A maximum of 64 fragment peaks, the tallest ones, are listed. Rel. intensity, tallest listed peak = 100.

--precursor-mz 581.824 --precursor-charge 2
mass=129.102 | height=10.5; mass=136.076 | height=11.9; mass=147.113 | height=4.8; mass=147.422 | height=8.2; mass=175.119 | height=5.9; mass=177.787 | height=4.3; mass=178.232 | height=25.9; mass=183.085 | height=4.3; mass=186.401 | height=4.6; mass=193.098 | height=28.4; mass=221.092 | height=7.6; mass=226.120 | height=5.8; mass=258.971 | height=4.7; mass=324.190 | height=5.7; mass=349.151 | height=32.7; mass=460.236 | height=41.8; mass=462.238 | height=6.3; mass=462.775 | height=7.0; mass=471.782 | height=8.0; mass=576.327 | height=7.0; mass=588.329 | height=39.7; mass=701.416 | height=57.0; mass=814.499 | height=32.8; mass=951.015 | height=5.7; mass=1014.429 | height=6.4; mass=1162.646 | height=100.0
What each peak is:
175.119 y1 +R
460.236 y4 +PMG
588.329 y5 +K
701.416 y6 +L
814.499 y7 +L
471.782 y8^2 +Q
221.092 b2 +GY
349.151 b3 +Q
462.238 b4 +L
193.098 a2
1162.646 p
136.076 Y immonium
Suggested sequence: GYQLLKPMGR (prob. 0.99)
Share of listed intensity explained: 78% | Backbone bonds with an ion: 6 of 9 | Measured neutral mass: 1161.633 Da

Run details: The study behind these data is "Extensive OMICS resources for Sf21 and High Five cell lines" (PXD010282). The study covers Spodoptera frugiperda and Trichoplusia ni. Conditions of this sample: strain: High Five; material: cells; extract: tryptic peptides, high pH reversed-phase prefractionated; method: MaxQuant Andromeda peak list, HCD FTMS. Enzymatic digestion was performed using trypsin. Where isotope peaks gave a fragment's charge, it was converted to its singly charged m/z.